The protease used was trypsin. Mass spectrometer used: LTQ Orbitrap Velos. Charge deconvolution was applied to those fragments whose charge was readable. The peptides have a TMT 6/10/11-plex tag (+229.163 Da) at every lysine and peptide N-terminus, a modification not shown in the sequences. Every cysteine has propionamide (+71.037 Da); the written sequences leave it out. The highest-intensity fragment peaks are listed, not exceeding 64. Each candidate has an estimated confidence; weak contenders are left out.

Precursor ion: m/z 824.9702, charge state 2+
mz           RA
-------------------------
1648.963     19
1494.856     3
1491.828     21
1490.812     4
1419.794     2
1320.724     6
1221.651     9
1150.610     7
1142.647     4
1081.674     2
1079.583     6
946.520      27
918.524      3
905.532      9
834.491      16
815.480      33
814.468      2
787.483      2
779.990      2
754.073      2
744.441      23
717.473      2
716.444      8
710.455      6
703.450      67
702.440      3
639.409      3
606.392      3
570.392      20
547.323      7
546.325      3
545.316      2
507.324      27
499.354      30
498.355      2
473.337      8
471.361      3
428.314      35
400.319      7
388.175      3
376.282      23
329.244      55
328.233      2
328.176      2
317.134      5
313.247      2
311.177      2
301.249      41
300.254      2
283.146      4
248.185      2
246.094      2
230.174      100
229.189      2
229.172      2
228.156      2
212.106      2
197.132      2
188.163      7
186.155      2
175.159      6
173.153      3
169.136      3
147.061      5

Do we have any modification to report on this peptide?
None to report.

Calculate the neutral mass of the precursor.
From (m/z − 1.00728) × 2 we get 1647.926 Da.

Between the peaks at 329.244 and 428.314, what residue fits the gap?
The gap equals 99.070 and corresponds to valine (V), which has a residue mass of 99.068.

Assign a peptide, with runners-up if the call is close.
VVAACAMPVMK [near certain]

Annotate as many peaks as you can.
whole tag = 230.174, y4 = 703.450, b1 = 329.244, a1 = 301.249, b2 = 428.314, b6 = 815.480, b3 = 499.354, y2 = 507.324, b7 = 946.520, b5 = 744.441, y1 = 376.282, b4 = 570.392, prec = 1648.963, y5 = 834.491, y6 = 905.532, y9 = 1221.651, a5 = 716.444, a2 = 400.319, y8 = 1150.610, y7 = 1079.583, y10 = 1320.724, int AAC = 317.134, b9 = 1142.647, int PV-CO = 169.136, a3 = 471.361, a7 = 918.524, int AACA = 388.175, y3 = 606.392, int MPV = 328.176, int PV = 197.132, int AC = 246.094, a6 = 787.483

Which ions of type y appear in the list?
y1, y2, y3, y4, y5, y6, y7, y8, y9 and y10.

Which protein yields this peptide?
NADH-ubiquinone oxidoreductase 75 kDa subunit, mitochondrial (Ndufs1, Q91VD9), residues 88 to 98.